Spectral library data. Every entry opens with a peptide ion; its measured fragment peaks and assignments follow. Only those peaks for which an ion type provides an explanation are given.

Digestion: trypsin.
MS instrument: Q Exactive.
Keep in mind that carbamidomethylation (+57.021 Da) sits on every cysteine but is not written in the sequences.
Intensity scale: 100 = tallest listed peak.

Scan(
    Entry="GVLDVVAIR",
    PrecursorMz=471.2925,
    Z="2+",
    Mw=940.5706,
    Mz=[72.081, 86.097, 129.102, 157.097, 175.119, 201.123, 229.118, 359.238, 385.209, 458.308, 557.377, 672.404, 785.490],
    i=[33, 100, 64, 23, 14, 4, 5, 13, 7, 28, 20, 29, 25],
    assignment=["immonium V", "immonium L/I", "a2", "b2", "y1", "internal-LD-CO", "internal-LD", "y3", "b4", "y4", "y5", "y6", "y7"]
)
ID confidence: very strong

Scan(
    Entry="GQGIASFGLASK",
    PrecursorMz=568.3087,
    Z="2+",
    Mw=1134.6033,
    Mz=[84.045, 84.081, 86.097, 101.071, 120.081, 129.102, 130.086, 147.113, 169.061, 186.087, 234.145, 243.108, 305.181, 475.288, 780.428, 950.533],
    i=[16, 21, 100, 7, 22, 30, 6, 5, 23, 43, 5, 20, 7, 5, 22, 19],
    assignment=["immonium Q-NH3", "immonium K-NH3", "immonium L/I", "immonium Q", "immonium F", "y1-H2O", "y1-NH3", "y1", "b2-NH3", "b2", "y2", "b3", "y3", "y5", "y8", "y10"]
)
ID confidence: very strong

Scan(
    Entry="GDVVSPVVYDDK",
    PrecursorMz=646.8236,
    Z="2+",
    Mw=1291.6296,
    Mz=[157.098, 169.134, 171.148, 173.056, 185.092, 197.129, 199.145, 262.140, 272.125, 284.161, 296.198, 359.154, 377.165, 540.229, 639.301, 835.422, 905.441, 922.451, 1021.515],
    i=[38, 10, 9, 11, 21, 18, 10, 21, 100, 18, 11, 17, 24, 69, 44, 69, 16, 99, 20],
    assignment=["internal-SP-CO", "internal-PV-CO", "internal-VV-CO", "b2", "internal-SP", "internal-PV", "internal-VV", "y2", "b3", "internal-VSP", "internal-PVV", "y3-H2O", "y3", "y4", "y5", "y7", "y8-NH3", "y8", "y9"]
)
ID confidence: very strong

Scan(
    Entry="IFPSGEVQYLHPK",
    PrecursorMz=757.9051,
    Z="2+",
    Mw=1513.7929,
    Mz=[157.097, 185.092, 226.155, 233.165, 244.166, 261.159, 371.156, 381.222, 627.827, 785.437, 884.499, 1070.563, 1157.587, 1254.649],
    i=[24, 49, 12, 86, 100, 15, 44, 19, 54, 26, 17, 23, 47, 20],
    assignment=["internal-PS-CO", "internal-PS", "y2-H2O", "a2", "y2", "b2", "internal-PSGE", "y3", "y11++", "y6", "y7", "y9", "y10", "y11"]
)
ID confidence: very strong